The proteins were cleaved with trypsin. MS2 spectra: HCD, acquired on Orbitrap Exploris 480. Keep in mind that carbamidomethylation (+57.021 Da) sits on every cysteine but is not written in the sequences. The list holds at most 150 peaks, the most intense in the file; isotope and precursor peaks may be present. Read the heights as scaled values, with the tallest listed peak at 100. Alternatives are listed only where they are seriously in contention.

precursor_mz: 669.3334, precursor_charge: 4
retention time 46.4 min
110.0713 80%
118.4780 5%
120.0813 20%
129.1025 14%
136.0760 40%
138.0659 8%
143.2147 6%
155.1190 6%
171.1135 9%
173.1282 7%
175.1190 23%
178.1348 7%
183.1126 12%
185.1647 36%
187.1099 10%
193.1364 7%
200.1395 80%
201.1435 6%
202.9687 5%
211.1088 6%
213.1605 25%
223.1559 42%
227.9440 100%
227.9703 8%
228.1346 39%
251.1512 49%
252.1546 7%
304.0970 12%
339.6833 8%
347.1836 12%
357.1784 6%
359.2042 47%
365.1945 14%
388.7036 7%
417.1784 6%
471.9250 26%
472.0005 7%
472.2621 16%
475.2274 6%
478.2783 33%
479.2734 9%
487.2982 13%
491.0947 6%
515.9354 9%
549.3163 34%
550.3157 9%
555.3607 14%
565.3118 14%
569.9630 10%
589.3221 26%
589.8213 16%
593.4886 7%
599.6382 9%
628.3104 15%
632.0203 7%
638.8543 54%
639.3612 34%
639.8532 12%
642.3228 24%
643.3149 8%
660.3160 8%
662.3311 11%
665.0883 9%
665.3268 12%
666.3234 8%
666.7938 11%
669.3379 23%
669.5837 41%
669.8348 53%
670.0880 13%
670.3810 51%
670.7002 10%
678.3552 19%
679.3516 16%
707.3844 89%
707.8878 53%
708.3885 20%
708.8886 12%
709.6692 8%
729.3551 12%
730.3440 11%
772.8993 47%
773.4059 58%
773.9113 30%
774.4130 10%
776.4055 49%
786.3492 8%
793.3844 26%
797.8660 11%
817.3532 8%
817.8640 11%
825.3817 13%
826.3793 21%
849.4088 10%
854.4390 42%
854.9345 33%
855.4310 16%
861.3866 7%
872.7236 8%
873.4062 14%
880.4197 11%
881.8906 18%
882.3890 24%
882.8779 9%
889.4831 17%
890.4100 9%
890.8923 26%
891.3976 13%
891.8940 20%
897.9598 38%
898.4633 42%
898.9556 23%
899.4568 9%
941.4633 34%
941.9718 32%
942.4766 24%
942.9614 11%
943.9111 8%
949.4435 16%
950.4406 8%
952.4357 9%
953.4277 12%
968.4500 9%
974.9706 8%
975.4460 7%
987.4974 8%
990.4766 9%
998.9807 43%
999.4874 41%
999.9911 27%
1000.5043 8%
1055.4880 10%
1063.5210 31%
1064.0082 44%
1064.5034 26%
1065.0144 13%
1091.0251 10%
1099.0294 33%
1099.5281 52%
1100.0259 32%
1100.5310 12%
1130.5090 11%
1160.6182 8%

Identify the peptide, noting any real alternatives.
- HLNLAEN[Deamidated]SSYMHVYRELEQAIR 99%

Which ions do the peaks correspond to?
110.0713 -> imm(H), 136.0760 -> imm(Y), 175.1190 -> y1, 200.1395 -> internal-LN-CO, 201.1435 -> internal-LN-CO isotope, 223.1559 -> a2, 228.1346 -> internal-LN, 251.1512 -> b2, 252.1546 -> b2 isotope, 339.6833 -> b6 2+, 347.1836 -> b3-H2O, 365.1945 -> b3, 471.9250 -> y11 3+, 472.2621 -> y11 3+ isotope, 475.2274 -> b9-H2O 2+, 478.2783 -> b4, 487.2982 -> y4, 549.3163 -> b5, 550.3157 -> b5 isotope, 569.9630 -> y13 3+, 589.3221 -> y9 2+, 589.8213 -> y9 2+ isotope, 638.8543 -> y10 2+, 639.3612 -> y10 2+ isotope, 669.3379 -> prec 4+, 669.5837 -> prec 4+ isotope, 669.8348 -> prec 4+ 2nd isotope, 670.0880 -> prec 4+ 3rd isotope, 678.3552 -> b6, 707.3844 -> y11 2+, 707.8878 -> y11 2+ isotope, 708.3885 -> y11 2+ 2nd isotope, 708.8886 -> y11 2+ 3rd isotope, 772.8993 -> y12 2+, 773.4059 -> y12 2+ isotope, 773.9113 -> y12 2+ 2nd isotope, 774.4130 -> y12 2+ 3rd isotope, 793.3844 -> b7, 854.4390 -> y13 2+, 854.9345 -> y13 2+ isotope, 855.4310 -> y13 2+ 2nd isotope, 880.4197 -> b8, 897.9598 -> y14 2+, 898.4633 -> y14 2+ isotope, 941.4633 -> y15 2+, 941.9718 -> y15 2+ isotope, 942.4766 -> y15 2+ 2nd isotope, 949.4435 -> b9-H2O, 950.4406 -> b9-H2O isotope, 990.4766 -> y16-NH3 2+, 998.9807 -> y16 2+, 999.4874 -> y16 2+ isotope, 999.9911 -> y16 2+ 2nd isotope, 1099.0294 -> y18 2+, 1099.5281 -> y18 2+ isotope, 1100.0259 -> y18 2+ 2nd isotope, 1100.5310 -> y18 2+ 3rd isotope, 1130.5090 -> b10, 1160.6182 -> y9-NH3

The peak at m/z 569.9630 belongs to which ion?
m/z 569.9630, ion y13 3+, the last 13 residues (YMHVYRELEQAIR), charge 3+.

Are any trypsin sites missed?
It contains 1, located after R15.